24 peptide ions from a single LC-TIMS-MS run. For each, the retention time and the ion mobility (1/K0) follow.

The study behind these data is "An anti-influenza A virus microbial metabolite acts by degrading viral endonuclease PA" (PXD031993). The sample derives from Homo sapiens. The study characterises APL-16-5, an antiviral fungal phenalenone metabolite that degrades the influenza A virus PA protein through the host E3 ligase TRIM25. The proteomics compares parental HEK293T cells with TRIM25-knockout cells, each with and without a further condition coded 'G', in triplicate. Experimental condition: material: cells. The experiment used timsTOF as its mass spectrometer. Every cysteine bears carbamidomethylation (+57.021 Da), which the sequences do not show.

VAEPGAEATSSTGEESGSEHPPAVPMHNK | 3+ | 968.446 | 22.2 min | 1.104
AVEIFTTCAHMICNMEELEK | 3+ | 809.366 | 70.7 min | 0.942
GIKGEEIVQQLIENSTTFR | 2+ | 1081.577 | 80.4 min | 1.236
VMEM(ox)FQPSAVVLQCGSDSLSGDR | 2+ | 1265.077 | 63.7 min | 1.324
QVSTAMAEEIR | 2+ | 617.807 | 29.9 min | 0.927
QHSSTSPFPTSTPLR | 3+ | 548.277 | 33.0 min | 0.794
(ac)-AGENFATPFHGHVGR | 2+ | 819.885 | 39.5 min | 1.069
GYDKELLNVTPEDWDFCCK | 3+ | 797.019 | 67.6 min | 0.921
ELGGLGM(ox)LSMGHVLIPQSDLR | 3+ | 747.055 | 72.2 min | 0.941
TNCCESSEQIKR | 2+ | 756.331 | 7.4 min | 1.029
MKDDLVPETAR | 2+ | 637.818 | 22.1 min | 0.947
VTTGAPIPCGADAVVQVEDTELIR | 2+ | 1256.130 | 72.6 min | 1.310
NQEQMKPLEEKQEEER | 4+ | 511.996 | 10.5 min | 0.819
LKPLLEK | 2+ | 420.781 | 19.0 min | 0.801
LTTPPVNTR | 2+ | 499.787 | 19.1 min | 0.840
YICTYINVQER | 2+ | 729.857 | 42.6 min | 1.012
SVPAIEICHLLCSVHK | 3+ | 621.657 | 62.4 min | 0.862
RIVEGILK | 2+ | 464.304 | 24.3 min | 0.852
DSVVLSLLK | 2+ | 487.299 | 67.7 min | 0.844
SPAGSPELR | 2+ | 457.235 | 12.2 min | 0.810
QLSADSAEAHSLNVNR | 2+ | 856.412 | 22.5 min | 1.122
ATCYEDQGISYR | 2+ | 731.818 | 24.6 min | 1.004
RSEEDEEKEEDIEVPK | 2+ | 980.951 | 17.8 min | 1.130
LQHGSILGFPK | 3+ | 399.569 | 40.3 min | 0.760